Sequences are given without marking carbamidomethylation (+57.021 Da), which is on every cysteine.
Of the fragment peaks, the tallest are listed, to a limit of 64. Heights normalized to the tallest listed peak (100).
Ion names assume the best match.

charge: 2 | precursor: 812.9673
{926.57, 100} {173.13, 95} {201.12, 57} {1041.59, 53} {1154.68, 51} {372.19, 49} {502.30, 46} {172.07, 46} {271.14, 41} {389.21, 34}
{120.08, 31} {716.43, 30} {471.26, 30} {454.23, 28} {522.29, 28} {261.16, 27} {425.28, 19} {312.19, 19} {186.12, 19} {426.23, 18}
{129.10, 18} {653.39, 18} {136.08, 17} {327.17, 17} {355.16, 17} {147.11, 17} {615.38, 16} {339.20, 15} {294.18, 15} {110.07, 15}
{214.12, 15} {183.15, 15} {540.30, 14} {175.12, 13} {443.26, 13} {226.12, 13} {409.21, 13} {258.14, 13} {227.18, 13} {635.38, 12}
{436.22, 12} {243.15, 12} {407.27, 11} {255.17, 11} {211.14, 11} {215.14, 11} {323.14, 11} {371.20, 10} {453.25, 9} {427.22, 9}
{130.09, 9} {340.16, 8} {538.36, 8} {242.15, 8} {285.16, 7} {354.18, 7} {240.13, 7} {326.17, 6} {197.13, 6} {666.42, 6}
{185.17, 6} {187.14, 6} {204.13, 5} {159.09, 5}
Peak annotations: [(147.11, "y1+"), (204.13, "y2+"), (261.16, "y3+"), (389.21, "y4+"), (502.30, "y5+"), (615.38, "y6+"), (716.43, "y7+"), (926.57, "y9+"), (1041.59, "y10+"), (1154.68, "y11+"), (201.12, "b2+"), (258.14, "b3+"), (372.19, "b4+"), (471.26, "b5+"), (129.10, "y1-H2O+"), (130.09, "y1-NH3+"), (186.12, "y2-H2O+"), (243.15, "y3-H2O+"), (371.20, "y4-H2O+"), (240.13, "b3-H2O+"), (354.18, "b4-H2O+"), (355.16, "b4-NH3+"), (453.25, "b5-H2O+"), (454.23, "b5-NH3+"), (173.13, "a2+"), (443.26, "a5+"), (172.07, "int. GN"), (183.15, "int. PI-CO"), (187.14, "int. IT-CO"), (197.13, "int. IT-H2O"), (211.14, "int. PI"), (214.12, "int. NV"), (215.14, "int. IT"), (227.18, "int. II"), (242.15, "int. IQ"), (271.14, "int. GNV"), (285.16, "int. IGN"), (294.18, "int. PIT-H2O"), (312.19, "int. PIT"), (326.17, "int. IDP"), (425.28, "int. PITI"), (427.22, "int. DPIT"), (538.36, "int. PITII"), (666.42, "int. PITIIQ")]
Possible identities: {"SIGNVIDPITIIQGGK": 0.99}
Mods: none; Molecular formula: C72H125N19O23; Theoretical neutral mass: 1623.9196 Da; Intensity explained: 78%; Bond coverage: 13 of 15; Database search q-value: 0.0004; Measured neutral mass: 1623.920 Da; Residues whose order the peaks leave open: S1-I2, P8-I9

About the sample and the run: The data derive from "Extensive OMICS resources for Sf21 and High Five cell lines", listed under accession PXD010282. The study's record names Spodoptera frugiperda and Trichoplusia ni. The sample: strain: Sf21; material: cells; extract: tryptic peptides, high pH reversed-phase prefractionated; method: MaxQuant Andromeda peak list, HCD FTMS. Enzyme: trypsin. The software merged each recognised isotope cluster into one peak at charge 1.